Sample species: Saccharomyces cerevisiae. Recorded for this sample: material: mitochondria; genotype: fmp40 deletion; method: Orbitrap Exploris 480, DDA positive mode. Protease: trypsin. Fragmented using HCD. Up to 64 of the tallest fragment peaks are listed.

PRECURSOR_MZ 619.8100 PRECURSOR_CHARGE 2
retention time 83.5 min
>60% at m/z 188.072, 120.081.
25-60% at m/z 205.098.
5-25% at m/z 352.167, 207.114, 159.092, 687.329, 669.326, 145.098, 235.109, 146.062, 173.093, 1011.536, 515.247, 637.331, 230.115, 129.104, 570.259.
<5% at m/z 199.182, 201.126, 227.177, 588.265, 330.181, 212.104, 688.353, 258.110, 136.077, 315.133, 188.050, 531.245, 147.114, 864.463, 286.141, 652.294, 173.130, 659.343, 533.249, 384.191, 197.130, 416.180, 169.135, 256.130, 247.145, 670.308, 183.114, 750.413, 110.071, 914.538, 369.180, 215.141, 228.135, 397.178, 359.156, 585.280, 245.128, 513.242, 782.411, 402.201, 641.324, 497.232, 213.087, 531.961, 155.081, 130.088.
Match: TATQEGVISFW (confidence 99%)
Calculated monoisotopic mass: 1237.5979 Da; Precursor error: +6.1 ppm; Bond coverage: 7 of 10; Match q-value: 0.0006; From protein: ADP,ATP carrier protein 2 (PET9, P18239); Precursor neutral mass: 1237.605 Da; Order not fixed by the main ion series: T1-A2, T3-Q4, I8-S9
Assigned peaks:
ion	m/z
imm. F	120.081
y1	205.098
y2	352.167
int(SF-CO)	207.114
imm. W	159.092
b7	687.329
b7-H2O	669.326
a2	145.098
int(SF)	235.109
b2	173.093
int(TQ)	230.115
b6-H2O	570.259
int(IS)	201.126
b6	588.265
int(TQ-H2O)	212.104
int(QE)	258.110
int(QEG)	315.133
b5	531.245
int(EGV)	286.141
int(IS-CO)	173.130
a7	659.343
b4-H2O	384.191
int(TQEG)	416.180
b3-H2O	256.130
b7-NH3	670.308
int(IS-H2O)	183.114
int(TQE)	359.156
b8-H2O	782.411
b4	402.201
b2-H2O	155.081